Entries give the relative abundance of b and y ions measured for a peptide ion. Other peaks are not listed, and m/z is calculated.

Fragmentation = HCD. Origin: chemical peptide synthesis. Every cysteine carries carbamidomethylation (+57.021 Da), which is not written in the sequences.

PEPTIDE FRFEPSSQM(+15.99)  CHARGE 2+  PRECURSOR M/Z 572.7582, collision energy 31
    [166.053,83] = y1
    [290.648,3] = b4++
    [294.112,9] = y2
    [304.177,12] = b2
    [339.174,6] = b5++
    [381.144,9] = y3
    [382.690,4] = b6++
    [451.245,5] = b3
    [468.176,2] = y4
    [490.235,1] = b8++
    [565.229,24] = y5
    [580.288,100] = b4
    [677.341,19] = b5
    [764.373,34] = b6
    [851.405,32] = b7
    [979.463,53] = b8

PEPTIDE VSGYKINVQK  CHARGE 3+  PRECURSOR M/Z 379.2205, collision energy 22
    [147.113,3] = y1
    [187.108,5] = b2
    [275.171,1] = y2
    [365.235,3] = y6++
    [446.766,3] = y7++
    [475.277,32] = y8++
    [488.283,3] = y4
    [518.793,100] = y9++
    [601.367,5] = y5
    [729.462,3] = y6
    [762.414,2] = b7

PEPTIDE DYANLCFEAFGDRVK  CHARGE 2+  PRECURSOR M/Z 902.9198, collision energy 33
    [147.113,7] = y1
    [246.181,3] = y2
    [279.098,100] = b2
    [350.135,46] = b3
    [402.282,34] = y3
    [464.178,33] = b4
    [517.309,6] = y4
    [574.331,34] = y5
    [577.262,32] = b5
    [614.793,12] = y10++
    [671.335,10] = y11++
    [721.399,38] = y6
    [728.356,12] = y12++
    [737.292,4] = b6
    [763.875,13] = y13++
    [792.436,53] = y7
    [845.406,8] = y14++
    [884.361,2] = b7
    [921.479,48] = y8
    [1068.547,67] = y9
    [1228.578,100] = y10
    [1341.662,33] = y11
    [1455.705,24] = y12
    [1526.742,8] = y13
    [1559.658,2] = b13

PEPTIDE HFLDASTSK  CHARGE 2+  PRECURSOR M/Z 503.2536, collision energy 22
    [147.113,12] = y1
    [234.145,15] = y2
    [285.135,100] = b2
    [335.193,5] = y3
    [398.219,6] = b3
    [422.225,3] = y4
    [434.724,3] = y8++
    [493.262,23] = y5
    [513.246,20] = b4
    [584.283,2] = b5
    [608.289,10] = y6
    [671.315,2] = b6
    [721.373,59] = y7
    [772.362,3] = b7
    [859.394,5] = b8
    [868.441,43] = y8

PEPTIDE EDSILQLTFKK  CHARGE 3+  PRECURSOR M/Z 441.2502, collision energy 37
    [147.113,43] = y1
    [245.077,14] = b2
    [262.166,7] = y4++
    [275.208,72] = y2
    [318.708,2] = y5++
    [332.109,16] = b3
    [382.737,4] = y6++
    [422.276,58] = y3
    [439.279,16] = y7++
    [445.193,8] = b4
    [495.821,2] = y8++
    [523.324,82] = y4
    [636.408,100] = y5
    [764.466,38] = y6
    [877.551,39] = y7

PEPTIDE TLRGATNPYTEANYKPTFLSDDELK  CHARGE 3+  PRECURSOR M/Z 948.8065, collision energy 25
    [147.113,15] = y1
    [260.197,21] = y2
    [389.239,7] = y3
    [504.266,11] = y4
    [538.280,8] = b10++
    [582.793,4] = y10++
    [600.346,3] = b6
    [602.801,6] = b11++
    [638.320,13] = b12++
    [646.840,9] = y11++
    [695.341,13] = b13++
    [706.325,10] = y6
    [714.389,22] = b7
    [728.372,6] = y12++
    [776.873,28] = b14++
    [785.393,6] = y13++
    [819.409,4] = y7
    [820.912,12] = y14++
    [840.921,12] = b15++
    [889.447,4] = b16++
    [935.957,4] = y16++
    [939.971,12] = b17++
    [966.478,4] = y8
    [974.505,10] = b9
    [1067.526,5] = y9
    [1070.047,8] = b19++
    [1075.553,12] = b10
    [1164.578,100] = y10
    [1171.077,15] = b21++
    [1173.560,3] = y20++
    [1204.596,11] = b11
    [1228.590,16] = b22++
    [1237.590,5] = y22++
    [1275.633,13] = b12
    [1292.673,16] = y11
    [1293.111,20] = b23++
    [1315.640,3] = y23++
    [1349.653,11] = b24++
    [1389.676,13] = b13
    [1455.737,7] = y12
    [1552.739,23] = b14
    [1569.780,4] = y13
    [1680.834,4] = b15

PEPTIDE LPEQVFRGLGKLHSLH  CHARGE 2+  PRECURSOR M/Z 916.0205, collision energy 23
    [156.077,18] = y1
    [269.161,5] = y2
    [356.193,15] = y3
    [493.252,15] = y4
    [567.314,2] = b5
    [606.336,10] = y5
    [734.431,3] = y6
    [738.428,7] = b13++
    [746.431,10] = y13++
    [781.944,14] = b14++
    [791.452,4] = y7
    [810.952,5] = y14++
    [838.486,100] = b15++
    [859.478,11] = y15++
    [870.483,5] = b7
    [961.558,3] = y9
    [1040.589,7] = b9
    [1097.610,3] = b10
    [1225.705,9] = b11
    [1338.789,9] = b12
    [1475.848,5] = b13
    [1675.964,3] = b15

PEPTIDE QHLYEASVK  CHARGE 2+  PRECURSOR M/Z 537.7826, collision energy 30
    [147.113,43] = y1
    [246.181,16] = y2
    [266.125,18] = b2
    [333.213,18] = y3
    [379.209,10] = b3
    [404.250,29] = y4
    [473.753,32] = y8++
    [533.293,28] = y5
    [671.315,3] = b5
    [696.356,80] = y6
    [742.352,4] = b6
    [809.440,100] = y7
    [829.384,3] = b7
    [928.452,3] = b8
    [946.499,3] = y8

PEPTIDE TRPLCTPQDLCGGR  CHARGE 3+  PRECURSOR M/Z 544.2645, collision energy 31
    [175.119,12] = y1
    [225.100,4] = y4++
    [232.140,3] = y2
    [234.650,1] = b4++
    [258.156,24] = b2
    [281.642,4] = y5++
    [289.162,25] = y3
    [314.665,15] = b5++
    [365.189,14] = b6++
    [403.185,3] = y7++
    [413.716,5] = b7++
    [449.193,74] = y4
    [451.711,100] = y8++
    [468.293,44] = b4
    [477.745,5] = b8++
    [502.235,13] = y9++
    [535.258,8] = b9++
    [562.277,53] = y5
    [591.800,2] = b10++
    [628.324,39] = b5
    [671.816,1] = b11++
    [677.304,100] = y6
    [729.371,86] = b6
    [805.362,37] = y7
    [902.415,81] = y8
    [954.483,5] = b8
    [1003.463,5] = y9
    [1069.510,13] = b9
    [1163.493,1] = y10
    [1182.594,2] = b10

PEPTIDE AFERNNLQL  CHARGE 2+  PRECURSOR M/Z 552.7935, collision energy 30
    [132.102,21] = y1
    [219.113,25] = b2
    [260.160,29] = y2
    [348.155,2] = b3
    [366.675,35] = b6++
    [373.245,2] = y3
    [423.217,38] = b7++
    [487.246,6] = b8++
    [504.257,8] = b4
    [517.275,1] = y8++
    [618.299,6] = b5
    [732.342,100] = b6
    [757.432,7] = y6
    [845.426,100] = b7
    [886.474,16] = y7
    [973.485,24] = b8

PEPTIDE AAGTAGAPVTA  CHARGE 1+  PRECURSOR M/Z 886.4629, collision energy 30
    [143.081,2] = b2
    [191.103,16] = y2
    [200.103,4] = b3
    [290.171,2] = y3
    [301.151,9] = b4
    [372.188,5] = b5
    [387.224,100] = y4
    [429.209,21] = b6
    [458.261,8] = y5
    [500.246,24] = b7
    [515.282,4] = y6
    [586.320,3] = y7
    [597.299,2] = b8
    [696.367,6] = b9
    [797.415,3] = b10